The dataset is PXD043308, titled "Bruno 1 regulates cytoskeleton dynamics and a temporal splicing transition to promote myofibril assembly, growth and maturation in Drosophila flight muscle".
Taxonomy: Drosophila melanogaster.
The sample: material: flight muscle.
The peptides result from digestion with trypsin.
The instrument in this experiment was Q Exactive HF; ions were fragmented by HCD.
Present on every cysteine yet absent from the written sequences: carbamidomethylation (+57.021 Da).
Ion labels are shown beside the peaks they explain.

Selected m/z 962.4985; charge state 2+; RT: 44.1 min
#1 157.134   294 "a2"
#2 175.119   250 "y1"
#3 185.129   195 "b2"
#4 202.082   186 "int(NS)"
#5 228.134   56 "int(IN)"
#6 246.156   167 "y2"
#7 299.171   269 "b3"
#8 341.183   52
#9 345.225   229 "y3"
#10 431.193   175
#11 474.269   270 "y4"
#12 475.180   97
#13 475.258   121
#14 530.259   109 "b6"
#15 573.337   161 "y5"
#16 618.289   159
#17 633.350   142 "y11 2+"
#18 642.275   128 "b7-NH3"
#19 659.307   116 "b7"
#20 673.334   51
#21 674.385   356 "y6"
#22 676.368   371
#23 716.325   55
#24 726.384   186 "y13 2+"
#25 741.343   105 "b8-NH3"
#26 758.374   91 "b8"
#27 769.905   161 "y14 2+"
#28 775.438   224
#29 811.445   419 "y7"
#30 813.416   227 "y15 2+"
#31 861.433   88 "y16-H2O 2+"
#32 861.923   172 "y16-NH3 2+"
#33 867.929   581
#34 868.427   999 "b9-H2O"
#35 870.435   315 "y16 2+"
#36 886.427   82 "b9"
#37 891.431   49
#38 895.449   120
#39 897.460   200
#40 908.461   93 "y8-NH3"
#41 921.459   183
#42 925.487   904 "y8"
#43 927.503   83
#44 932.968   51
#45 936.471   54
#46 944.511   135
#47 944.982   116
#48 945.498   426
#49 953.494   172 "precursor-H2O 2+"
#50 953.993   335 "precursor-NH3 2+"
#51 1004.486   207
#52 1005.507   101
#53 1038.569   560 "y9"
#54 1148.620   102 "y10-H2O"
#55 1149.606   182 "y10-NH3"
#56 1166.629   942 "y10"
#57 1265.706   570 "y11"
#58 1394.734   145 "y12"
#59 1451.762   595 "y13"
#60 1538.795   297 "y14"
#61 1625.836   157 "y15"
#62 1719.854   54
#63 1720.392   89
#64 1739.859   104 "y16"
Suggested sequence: AINSSGEVQINHTVEVAR (99%)
PTMs: none | Elemental formula: C80H134N26O29 | Matched intensity: 74% | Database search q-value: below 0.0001 | From protein: Stretchin-Mlck, isoform R (Strn-Mlck, A1ZA73) | Organism: Drosophila melanogaster